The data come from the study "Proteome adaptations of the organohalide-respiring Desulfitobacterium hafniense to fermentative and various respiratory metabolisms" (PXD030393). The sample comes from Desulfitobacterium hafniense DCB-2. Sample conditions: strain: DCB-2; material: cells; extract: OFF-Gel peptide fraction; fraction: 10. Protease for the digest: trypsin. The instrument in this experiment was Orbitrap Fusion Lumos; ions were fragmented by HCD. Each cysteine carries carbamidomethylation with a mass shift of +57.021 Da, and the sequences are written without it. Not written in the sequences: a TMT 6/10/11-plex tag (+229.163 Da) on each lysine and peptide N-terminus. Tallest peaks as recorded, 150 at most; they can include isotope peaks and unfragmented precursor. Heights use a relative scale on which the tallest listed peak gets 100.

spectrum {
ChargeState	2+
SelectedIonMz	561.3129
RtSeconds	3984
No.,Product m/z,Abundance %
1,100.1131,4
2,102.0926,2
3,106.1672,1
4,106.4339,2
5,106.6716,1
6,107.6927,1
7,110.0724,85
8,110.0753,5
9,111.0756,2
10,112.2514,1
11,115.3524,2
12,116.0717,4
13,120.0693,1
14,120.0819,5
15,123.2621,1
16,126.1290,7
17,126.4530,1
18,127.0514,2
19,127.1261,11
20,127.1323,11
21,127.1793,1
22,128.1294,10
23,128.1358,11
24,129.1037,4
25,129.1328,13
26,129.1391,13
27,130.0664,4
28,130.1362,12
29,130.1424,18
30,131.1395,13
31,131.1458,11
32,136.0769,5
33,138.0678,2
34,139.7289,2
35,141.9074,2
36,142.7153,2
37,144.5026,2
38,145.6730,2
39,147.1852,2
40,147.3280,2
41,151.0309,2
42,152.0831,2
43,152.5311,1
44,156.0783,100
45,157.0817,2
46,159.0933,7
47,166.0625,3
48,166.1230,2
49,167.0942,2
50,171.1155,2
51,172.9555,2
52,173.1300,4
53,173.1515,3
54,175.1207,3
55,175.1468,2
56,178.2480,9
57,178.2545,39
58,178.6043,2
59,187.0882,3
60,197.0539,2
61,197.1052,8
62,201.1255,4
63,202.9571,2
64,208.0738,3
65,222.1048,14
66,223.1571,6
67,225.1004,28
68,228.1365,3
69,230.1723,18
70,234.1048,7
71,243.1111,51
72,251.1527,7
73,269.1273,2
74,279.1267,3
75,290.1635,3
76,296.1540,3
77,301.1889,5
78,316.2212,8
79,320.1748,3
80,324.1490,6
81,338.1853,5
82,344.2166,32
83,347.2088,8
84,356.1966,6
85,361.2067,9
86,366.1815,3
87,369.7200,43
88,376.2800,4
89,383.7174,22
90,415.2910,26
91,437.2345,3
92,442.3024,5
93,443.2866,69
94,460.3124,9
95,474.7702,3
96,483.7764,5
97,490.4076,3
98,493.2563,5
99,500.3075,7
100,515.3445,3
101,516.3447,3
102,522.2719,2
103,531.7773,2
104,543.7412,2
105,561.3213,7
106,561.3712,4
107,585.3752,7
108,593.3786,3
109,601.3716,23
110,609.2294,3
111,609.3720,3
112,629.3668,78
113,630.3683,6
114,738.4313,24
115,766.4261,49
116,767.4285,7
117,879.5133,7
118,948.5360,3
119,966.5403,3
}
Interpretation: NVWHLSH (98%)
Chemical formula: C49[13C]4H77N14[15N]O12
Calculated monoisotopic mass: 1120.5981 Da
Matched intensity: 72%
Bond coverage: 6 of 6
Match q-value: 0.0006
Source protein: Argininosuccinate synthase (argG, B8FWX2)
Protein positions: 178-184
Species: Desulfitobacterium hafniense
Measured neutral mass: 1120.611 Da
Residues the ladder does not order: none
Fragment ions:
110.0724 → imm H
111.0756 → imm H M+1
126.1290 → tag reporter
127.1261 → tag reporter
127.1323 → tag reporter
128.1294 → tag reporter
128.1358 → tag reporter
129.1328 → tag reporter
129.1391 → tag reporter
130.1362 → tag reporter
130.1424 → tag reporter
131.1395 → tag reporter
131.1458 → tag reporter
138.0678 → y1-H2O
156.0783 → y1
157.0817 → y1 M+1
159.0933 → imm W
173.1300 → internal-LS-CO
201.1255 → internal-LS
223.1571 → internal-HL-CO
225.1004 → y2-H2O
230.1723 → cleaved tag
243.1111 → y2
251.1527 → internal-HL
296.1540 → internal-WH-CO
316.2212 → a1
324.1490 → internal-WH
338.1853 → y3-H2O
344.2166 → b1
356.1966 → y3
383.7174 → b4(2+)
415.2910 → a2
437.2345 → internal-WHL
443.2866 → b2
474.7702 → b6-H2O(2+)
483.7764 → b6(2+)
493.2563 → y4
601.3716 → a3
629.3668 → b3
630.3683 → b3 M+1
738.4313 → a4
766.4261 → b4
767.4285 → b4 M+1
879.5133 → b5
948.5360 → b6-H2O
966.5403 → b6